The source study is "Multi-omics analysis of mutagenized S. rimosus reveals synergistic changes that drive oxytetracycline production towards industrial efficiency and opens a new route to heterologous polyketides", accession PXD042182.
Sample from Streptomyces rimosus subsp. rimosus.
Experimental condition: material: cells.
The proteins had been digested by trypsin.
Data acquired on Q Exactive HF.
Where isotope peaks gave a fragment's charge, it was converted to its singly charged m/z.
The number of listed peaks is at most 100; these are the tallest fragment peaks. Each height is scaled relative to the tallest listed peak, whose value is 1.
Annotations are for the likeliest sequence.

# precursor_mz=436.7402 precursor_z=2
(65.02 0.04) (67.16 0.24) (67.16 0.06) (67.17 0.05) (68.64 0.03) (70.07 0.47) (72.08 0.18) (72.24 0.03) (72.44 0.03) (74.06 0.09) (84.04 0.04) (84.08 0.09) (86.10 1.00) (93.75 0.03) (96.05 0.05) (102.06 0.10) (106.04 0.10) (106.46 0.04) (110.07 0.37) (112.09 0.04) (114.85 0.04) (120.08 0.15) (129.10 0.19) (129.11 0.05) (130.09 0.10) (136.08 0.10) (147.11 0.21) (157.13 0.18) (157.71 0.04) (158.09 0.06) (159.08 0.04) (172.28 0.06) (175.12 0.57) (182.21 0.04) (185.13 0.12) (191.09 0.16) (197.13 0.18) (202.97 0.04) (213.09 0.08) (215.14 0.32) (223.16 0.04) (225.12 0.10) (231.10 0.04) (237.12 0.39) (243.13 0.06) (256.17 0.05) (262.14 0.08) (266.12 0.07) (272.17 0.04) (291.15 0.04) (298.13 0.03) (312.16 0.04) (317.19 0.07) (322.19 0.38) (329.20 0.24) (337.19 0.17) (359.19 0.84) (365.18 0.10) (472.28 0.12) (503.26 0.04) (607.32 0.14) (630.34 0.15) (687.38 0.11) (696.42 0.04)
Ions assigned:
147.11 y1
262.14 y2
359.19 y3
472.28 y4
630.34 y6
243.13 b2
129.10 y1-H2O
130.09 y1-NH3
225.12 b2-H2O
312.16 b3-H2O
102.06 a1
215.14 a2
70.07 Imm-P
84.04 Imm-E-H2O
84.08 Imm-K-NH3
86.10 Imm-L/I
Peptide candidates:
1. ELSAIPDK [98%]
Modifications: none; Chemical formula: C38H65N9O14; Share of listed intensity explained: 43%; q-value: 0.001; Protein: cytochrome-c oxidase (ctaC, A0ABY3Z7Z1); Residues: 157-164; Residues the ladder does not order: E1-L2, S3-A4